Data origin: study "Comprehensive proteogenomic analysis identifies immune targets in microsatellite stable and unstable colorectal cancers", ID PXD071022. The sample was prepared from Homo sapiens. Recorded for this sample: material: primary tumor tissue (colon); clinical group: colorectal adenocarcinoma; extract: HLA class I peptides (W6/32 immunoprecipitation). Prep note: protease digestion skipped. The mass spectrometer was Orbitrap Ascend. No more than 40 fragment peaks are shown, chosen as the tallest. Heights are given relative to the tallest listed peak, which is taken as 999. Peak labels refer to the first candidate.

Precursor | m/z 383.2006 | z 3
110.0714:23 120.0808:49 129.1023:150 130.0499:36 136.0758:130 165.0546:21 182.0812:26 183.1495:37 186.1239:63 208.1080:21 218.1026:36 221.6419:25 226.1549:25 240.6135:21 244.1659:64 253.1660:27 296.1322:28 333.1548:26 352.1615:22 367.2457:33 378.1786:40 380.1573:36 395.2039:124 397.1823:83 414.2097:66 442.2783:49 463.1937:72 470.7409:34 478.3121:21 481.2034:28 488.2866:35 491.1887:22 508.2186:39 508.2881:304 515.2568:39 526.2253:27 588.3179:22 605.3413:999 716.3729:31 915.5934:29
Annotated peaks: 182.0812 -> y1 +Y, 395.2039 -> y3 +RG, 508.2881 -> y4 +L, 605.3413 -> y5 +P, 186.1239 -> b2 +GK, 414.2097 -> b4 +NN, 378.1786 -> y3-NH3, 588.3179 -> y5-NH3, 716.3729 -> y6-H2O, 397.1823 -> b4-NH3, 526.2253 -> b5-NH3, 367.2457 -> PLR internal, 136.0758 -> Y immonium
Rank 1: GKNNEPLRGY, high
Calculated monoisotopic mass: 1146.5782 Da; Share of listed intensity explained: 66%; Cleavages seen: 6 of 9; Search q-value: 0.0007; Observed mass: 1146.580 Da; Order not fixed by the main ion series: G1-K2, R8-G9